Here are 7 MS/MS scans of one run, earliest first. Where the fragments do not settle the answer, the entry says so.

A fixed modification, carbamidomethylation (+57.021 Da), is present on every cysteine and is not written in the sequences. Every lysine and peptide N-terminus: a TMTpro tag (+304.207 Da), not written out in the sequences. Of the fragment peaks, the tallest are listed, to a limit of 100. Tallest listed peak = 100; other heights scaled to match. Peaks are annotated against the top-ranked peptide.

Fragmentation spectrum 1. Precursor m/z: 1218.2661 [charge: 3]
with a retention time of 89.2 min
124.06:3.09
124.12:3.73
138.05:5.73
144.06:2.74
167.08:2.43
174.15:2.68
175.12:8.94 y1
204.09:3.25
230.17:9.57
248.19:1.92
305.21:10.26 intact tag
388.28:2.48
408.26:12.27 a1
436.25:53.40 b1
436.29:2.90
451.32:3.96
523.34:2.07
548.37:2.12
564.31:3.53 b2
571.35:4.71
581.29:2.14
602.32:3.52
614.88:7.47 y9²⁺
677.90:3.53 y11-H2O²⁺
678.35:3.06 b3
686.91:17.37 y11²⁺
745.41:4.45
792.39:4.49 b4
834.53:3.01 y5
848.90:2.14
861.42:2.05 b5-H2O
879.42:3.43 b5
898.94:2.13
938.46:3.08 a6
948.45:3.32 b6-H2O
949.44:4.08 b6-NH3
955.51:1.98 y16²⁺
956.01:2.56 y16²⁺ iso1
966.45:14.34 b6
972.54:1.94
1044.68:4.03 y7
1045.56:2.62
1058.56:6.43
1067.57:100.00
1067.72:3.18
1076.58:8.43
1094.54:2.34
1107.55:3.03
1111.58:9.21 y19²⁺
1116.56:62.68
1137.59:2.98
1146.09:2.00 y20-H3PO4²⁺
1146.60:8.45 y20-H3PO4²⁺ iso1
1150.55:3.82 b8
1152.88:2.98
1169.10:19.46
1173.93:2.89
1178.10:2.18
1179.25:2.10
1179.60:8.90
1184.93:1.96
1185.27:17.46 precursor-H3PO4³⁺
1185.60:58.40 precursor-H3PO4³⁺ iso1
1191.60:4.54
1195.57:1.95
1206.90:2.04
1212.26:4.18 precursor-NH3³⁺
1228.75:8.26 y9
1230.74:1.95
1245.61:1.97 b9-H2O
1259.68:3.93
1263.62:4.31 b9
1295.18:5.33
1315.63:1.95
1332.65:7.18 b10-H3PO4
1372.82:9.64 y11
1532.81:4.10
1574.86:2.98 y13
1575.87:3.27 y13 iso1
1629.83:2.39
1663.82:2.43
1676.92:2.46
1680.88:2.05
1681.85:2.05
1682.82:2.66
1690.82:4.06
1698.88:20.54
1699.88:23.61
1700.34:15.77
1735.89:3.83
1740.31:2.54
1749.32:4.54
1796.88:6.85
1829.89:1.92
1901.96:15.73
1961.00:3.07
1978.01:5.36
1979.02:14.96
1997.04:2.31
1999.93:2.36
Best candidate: MQNNSSPSIS(+79.97)PNTSFTSDGSPSPLGGIKR selected as M+1
P(correct): 0.98
Next best: none found
Calculated mass: 3650.7897 Da; Source protein: 5'-3' exoribonuclease 2 (XRN2, Q9H0D6); Species: Homo sapiens

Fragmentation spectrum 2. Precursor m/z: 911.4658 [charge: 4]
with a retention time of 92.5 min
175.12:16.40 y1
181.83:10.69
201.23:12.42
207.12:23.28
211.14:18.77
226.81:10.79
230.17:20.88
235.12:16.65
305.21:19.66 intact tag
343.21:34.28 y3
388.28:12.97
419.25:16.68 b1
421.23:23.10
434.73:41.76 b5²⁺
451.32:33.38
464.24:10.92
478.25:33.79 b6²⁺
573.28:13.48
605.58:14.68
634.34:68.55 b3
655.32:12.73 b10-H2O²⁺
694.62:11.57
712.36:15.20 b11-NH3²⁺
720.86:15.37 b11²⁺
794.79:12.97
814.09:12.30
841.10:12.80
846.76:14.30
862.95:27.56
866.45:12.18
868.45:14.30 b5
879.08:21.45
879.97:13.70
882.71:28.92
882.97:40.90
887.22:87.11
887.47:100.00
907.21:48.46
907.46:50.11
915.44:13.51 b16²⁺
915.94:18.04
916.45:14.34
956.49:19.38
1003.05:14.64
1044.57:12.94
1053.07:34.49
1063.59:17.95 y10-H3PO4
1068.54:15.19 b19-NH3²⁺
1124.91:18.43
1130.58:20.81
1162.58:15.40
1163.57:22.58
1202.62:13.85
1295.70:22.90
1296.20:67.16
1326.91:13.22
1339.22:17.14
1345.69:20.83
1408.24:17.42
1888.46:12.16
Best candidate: NSQPHSPTSSLTSGGSLPLLQSPPSTRLS(+79.97)PAR selected as M+1
P(correct): 0.50
Next best: NSQPHSPTSSLTSGGSLPLLQSPPS(+79.97)TRLSPAR selected as M+1 (prob. 0.15); NSQPHSPTSSLTSGGSLPLLQSPPST(+79.97)RLSPAR selected as M+1 (prob. 0.05); NSQPHSPTSSLTSGGSLPLLQS(+79.97)PPSTRLSPAR selected as M+1 (prob. 0.05)
These differ only in where the modification sits.

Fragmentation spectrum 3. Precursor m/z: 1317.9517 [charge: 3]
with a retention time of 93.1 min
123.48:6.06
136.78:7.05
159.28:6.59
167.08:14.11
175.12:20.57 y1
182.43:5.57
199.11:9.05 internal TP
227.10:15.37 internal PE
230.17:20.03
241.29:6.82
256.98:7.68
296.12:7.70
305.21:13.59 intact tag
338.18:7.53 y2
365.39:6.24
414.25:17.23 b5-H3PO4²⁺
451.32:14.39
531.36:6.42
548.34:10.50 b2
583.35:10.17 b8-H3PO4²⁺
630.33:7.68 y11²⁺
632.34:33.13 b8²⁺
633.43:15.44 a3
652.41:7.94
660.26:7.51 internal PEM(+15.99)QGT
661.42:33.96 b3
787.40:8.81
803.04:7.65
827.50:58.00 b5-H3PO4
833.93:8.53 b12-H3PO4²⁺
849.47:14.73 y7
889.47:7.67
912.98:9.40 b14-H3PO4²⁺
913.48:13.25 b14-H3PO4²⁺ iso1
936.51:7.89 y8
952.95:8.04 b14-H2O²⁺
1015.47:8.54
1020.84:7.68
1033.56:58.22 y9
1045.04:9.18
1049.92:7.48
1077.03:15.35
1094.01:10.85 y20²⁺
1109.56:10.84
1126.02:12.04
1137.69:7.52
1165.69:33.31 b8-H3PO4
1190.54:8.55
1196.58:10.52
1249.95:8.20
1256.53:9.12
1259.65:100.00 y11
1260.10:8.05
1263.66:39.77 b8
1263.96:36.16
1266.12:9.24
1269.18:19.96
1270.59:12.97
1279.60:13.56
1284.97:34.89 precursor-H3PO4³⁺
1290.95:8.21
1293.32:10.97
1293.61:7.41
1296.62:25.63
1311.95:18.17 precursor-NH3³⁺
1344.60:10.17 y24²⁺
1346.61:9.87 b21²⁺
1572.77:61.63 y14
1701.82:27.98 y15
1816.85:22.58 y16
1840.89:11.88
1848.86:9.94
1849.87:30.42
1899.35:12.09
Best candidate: SRIPS(+79.97)PLQPEM(+15.99)QGTPDDEPSEPEPSPSTLIYR selected as M+1
P(correct): 0.70
Next best: SRIPS(+79.97)PLQPEM(+15.99)Q(+0.98)GTPDDEPSEPEPSPSTLIYR (prob. 0.20)
Either deamidation, or the instrument picked a heavier isotope.
Source protein: Protein lin-37 homolog (LIN37, Q96GY3); Species: Homo sapiens

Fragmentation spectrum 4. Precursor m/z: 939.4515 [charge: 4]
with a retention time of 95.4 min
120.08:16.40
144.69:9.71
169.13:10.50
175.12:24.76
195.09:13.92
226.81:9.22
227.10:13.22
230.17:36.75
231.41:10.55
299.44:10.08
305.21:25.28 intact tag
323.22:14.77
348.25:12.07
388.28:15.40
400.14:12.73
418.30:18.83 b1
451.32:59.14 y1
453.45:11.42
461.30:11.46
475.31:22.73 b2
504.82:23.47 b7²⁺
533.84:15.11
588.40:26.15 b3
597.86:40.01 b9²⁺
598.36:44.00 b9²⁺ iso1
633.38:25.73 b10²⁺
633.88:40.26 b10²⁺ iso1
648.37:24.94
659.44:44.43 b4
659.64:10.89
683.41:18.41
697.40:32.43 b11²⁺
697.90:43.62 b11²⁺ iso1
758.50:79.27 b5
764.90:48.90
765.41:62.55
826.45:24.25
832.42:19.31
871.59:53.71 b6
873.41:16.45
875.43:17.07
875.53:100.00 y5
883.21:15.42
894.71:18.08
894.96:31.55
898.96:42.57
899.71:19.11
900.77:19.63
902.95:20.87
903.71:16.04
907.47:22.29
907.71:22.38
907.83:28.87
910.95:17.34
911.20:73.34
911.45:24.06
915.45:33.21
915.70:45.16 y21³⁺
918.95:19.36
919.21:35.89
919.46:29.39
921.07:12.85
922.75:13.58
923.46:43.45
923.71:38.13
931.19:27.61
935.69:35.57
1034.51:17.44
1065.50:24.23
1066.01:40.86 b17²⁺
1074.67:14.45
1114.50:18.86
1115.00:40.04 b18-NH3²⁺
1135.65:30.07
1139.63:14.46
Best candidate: LGLAVIHGEAQCAEMDMDDGRHS(+79.97)PPMVK selected as M+2
P(correct): 0.90
Next best: none found
Calculated mass: 3751.7841 Da; Source protein: Phosphoribosyl pyrophosphate synthase-associated protein 1 (PRPSAP1, Q08DW2); Species: Bos taurus

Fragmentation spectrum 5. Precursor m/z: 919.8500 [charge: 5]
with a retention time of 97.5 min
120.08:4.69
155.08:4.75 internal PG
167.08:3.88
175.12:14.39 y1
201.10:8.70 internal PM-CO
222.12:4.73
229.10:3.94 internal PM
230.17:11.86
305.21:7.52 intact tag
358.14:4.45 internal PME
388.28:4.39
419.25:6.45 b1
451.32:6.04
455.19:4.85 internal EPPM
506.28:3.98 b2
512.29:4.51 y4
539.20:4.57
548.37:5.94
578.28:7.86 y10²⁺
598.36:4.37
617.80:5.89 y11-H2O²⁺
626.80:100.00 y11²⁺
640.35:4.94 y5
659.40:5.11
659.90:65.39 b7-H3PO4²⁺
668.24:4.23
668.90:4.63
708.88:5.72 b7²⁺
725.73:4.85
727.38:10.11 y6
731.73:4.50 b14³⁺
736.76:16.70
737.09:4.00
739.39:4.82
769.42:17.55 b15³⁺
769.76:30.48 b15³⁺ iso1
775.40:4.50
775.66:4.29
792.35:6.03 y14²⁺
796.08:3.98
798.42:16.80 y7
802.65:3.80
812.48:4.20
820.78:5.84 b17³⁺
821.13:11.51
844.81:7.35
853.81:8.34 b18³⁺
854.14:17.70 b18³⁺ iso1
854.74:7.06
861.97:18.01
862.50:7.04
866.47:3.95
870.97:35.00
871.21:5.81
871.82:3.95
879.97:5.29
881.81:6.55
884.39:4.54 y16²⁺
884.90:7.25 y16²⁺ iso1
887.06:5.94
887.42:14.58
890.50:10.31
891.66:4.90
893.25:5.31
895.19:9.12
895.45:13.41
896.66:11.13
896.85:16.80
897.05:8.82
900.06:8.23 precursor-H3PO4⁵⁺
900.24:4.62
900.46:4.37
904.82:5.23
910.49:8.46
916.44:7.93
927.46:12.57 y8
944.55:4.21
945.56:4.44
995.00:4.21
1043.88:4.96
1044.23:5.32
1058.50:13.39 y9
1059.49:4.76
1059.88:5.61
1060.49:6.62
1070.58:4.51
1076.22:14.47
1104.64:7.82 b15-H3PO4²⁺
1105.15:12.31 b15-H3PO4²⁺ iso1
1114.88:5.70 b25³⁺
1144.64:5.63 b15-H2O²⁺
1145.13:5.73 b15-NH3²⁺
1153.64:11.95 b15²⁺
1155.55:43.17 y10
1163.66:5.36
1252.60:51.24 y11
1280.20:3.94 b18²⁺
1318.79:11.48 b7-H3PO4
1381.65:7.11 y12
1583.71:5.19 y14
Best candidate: NSPVTKT(+79.97)PPRDLPTIPGVTS(+79.97)PSSDEPPMEASQSHLR selected as M+1
P(correct): 0.35
Next best: NS(+79.97)PVTKTPPRDLPTIPGVTS(+79.97)PSSDEPPMEASQSHLR selected as M+1 (prob. 0.25); NSPVT(+79.97)KTPPRDLPTIPGVTS(+79.97)PSSDEPPMEASQSHLR selected as M+1 (prob. 0.10); NSPVTKT(+79.97)PPRDLPTIPGVT(+79.97)SPSSDEPPMEASQSHLR selected as M+1 (prob. 0.05)
These differ only in where the modification sits.

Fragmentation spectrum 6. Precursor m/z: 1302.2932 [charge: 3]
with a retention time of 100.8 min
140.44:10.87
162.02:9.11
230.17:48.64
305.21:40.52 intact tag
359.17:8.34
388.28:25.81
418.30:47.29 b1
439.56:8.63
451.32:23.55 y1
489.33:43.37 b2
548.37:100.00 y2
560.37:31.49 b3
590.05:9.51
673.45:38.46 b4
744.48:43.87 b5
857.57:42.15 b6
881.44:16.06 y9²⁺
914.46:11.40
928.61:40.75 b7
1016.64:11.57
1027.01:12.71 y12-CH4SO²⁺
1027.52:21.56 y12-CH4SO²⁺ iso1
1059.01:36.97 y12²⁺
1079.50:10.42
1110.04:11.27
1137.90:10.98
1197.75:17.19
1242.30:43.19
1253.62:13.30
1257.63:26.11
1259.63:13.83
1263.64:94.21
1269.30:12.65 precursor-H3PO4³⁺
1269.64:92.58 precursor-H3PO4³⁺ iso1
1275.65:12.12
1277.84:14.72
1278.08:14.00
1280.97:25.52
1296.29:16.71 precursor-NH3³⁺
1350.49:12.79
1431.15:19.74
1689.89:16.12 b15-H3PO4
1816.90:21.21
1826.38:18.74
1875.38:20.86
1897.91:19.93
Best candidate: LAALALASSENSSST(+79.97)PEECEEM(+15.99)SEKPK selected as M+1
P(correct): 0.20
Next best: LAALALASS(+79.97)ENSSSTPEECEEM(+15.99)SEKPK selected as M+1 (prob. 0.20); LAALALAS(+79.97)SENSSSTPEECEEM(+15.99)SEKPK selected as M+1 (prob. 0.10); LAALALASSENSSS(+79.97)TPEECEEM(+15.99)SEKPK selected as M+1 (prob. 0.10)
These differ only in where the modification sits.

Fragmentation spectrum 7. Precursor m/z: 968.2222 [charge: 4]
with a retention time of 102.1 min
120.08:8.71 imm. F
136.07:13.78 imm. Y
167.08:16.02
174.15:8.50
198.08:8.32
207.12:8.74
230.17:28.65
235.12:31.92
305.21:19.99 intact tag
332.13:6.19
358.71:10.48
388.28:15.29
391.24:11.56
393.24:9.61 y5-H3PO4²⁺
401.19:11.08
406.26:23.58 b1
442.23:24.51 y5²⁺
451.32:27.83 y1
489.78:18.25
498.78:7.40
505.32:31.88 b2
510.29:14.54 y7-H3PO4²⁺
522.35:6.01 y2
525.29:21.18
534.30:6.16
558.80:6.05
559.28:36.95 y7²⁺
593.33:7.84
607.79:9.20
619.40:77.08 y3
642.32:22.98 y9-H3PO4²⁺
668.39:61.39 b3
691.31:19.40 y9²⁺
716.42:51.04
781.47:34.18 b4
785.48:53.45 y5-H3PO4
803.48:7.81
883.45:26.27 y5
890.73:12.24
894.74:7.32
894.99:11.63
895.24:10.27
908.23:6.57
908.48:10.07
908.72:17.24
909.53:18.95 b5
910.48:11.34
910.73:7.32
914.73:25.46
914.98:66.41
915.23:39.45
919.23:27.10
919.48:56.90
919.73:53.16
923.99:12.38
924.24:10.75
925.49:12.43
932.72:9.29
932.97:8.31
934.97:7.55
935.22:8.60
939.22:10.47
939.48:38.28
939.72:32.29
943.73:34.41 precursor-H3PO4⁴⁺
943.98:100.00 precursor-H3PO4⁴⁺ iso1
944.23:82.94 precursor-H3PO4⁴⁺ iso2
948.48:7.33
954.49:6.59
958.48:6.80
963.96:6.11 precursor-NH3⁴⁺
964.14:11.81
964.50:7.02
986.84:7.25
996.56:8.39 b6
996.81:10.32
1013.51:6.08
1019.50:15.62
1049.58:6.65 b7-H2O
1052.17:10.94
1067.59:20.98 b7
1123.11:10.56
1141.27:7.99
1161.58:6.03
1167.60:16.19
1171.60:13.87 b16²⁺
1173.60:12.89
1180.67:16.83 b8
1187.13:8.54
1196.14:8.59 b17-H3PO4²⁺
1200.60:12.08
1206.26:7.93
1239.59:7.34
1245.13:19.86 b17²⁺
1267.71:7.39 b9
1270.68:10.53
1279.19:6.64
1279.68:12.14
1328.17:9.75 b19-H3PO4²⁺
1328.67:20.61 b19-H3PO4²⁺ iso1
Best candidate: TVYLQSALSSSTS(+79.97)AEKFPS(+79.97)PHPS(+79.97)PAK
P(correct): 0.30
Next best: TVYLQSALSSS(+79.97)TSAEKFPS(+79.97)PHPS(+79.97)PAK (prob. 0.30); TVYLQSALSS(+79.97)STSAEKFPS(+79.97)PHPS(+79.97)PAK (prob. 0.25); TVYLQSALSSST(+79.97)SAEKFPS(+79.97)PHPS(+79.97)PAK (prob. 0.15)
These differ only in where the modification sits.
Source protein: Etoposide-induced protein 2.4 homolog (EI24, O14681); Species: Homo sapiens

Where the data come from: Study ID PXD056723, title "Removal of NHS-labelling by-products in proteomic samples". Species listed for the study: Homo sapiens and Bos taurus. Experimental condition: strain: Expi293; material: cell line tryptic peptides; treatment: pooled quench conditions; extract: phosphopeptide enriched (Zr IMAC); pooled channels: Tris, hydroxylamine, methylamine quench. Digestion was done with trypsin. Fragmentation by HCD; spectra measured on Orbitrap Ascend.